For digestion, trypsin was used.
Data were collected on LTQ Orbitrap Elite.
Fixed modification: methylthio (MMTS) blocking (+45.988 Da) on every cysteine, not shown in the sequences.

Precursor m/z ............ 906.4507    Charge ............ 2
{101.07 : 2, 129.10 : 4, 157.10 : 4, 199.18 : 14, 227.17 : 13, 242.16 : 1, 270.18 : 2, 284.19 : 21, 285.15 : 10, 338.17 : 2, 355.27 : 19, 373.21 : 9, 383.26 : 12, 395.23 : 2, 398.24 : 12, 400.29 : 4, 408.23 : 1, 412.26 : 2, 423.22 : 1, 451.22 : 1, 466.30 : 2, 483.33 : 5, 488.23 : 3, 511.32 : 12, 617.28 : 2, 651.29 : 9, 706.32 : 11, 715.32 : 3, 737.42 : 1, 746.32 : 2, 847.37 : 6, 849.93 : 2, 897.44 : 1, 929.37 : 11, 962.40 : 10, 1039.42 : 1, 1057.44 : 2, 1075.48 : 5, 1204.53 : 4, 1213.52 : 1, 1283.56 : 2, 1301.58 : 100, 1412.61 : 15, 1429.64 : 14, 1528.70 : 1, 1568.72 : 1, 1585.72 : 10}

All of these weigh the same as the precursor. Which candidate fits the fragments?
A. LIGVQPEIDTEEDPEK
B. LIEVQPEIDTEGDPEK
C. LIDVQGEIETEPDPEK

Candidate A: LIGVQPEIDTEEDPEK. b and y ion matches: 17 for A, 3 for B and 3 for C.

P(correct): 0.99
Peak labels: 1301.58: y11, 1412.61: y12-NH3, 199.18: a2, 1429.64: y12, 383.26: b4, 511.32: b5, 398.24: int. IGVQ, 706.32: y12-H2O++, 962.40: y8, 1585.72: y14, 651.29: y11++, 373.21: y3, 847.37: y7, 1075.48: y9, 483.33: a5, 157.10: int. GV, 129.10: y1-H2O, 1204.53: y10, 715.32: y12++, 488.23: y4, 617.28: y5, 1283.56: y11-H2O, 270.18: int. IGV, 746.32: y6, 897.44: parent-H2O++, 1528.70: y13, 737.42: b7